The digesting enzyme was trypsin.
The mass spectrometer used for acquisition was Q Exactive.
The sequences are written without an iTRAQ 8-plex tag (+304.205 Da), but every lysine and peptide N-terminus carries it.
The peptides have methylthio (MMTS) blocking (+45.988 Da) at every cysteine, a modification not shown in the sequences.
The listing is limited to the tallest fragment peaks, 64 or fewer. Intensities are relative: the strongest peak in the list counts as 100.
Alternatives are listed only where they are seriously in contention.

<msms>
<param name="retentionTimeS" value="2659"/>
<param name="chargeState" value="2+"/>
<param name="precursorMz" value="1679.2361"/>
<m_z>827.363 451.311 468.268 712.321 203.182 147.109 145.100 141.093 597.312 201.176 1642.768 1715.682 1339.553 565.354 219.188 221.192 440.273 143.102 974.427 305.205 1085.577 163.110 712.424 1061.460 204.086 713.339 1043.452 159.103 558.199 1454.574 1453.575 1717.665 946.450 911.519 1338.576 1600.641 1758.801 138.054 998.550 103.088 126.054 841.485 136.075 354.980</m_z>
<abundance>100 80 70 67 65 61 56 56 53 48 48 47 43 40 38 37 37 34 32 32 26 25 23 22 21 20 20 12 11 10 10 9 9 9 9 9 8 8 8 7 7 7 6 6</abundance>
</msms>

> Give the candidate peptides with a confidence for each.
YEDDFSYDNFDPSEEDSSAQFNK
Probability correct: 99%

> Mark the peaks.
ion	m/z
Y immonium	136.075
a1	440.273
y1	451.311
b1	468.268
internal-PSEED	558.199
y2	565.354
b2	597.312
y3	712.424
b4	827.363
y5	911.519
b5	974.427
y6	998.550
b6-H2O	1043.452
b6	1061.460
y7	1085.577
b8	1339.553
b9	1453.575
b9 isotope	1454.574
b10	1600.641
y12	1642.768
b11	1715.682

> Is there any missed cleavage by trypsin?
Count: 0.

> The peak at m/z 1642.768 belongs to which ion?
m/z 1642.768: y12, the last 12 residues (PSEEDSSAQFNK), charge 1+.

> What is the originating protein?
ADP-ribose pyrophosphatase, mitochondrial (NUDT9, A0A0V1FPS7), residues 1097 to 1119.

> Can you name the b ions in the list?
b1, b2, b4, b5, b6, b8, b9, b10 and b11.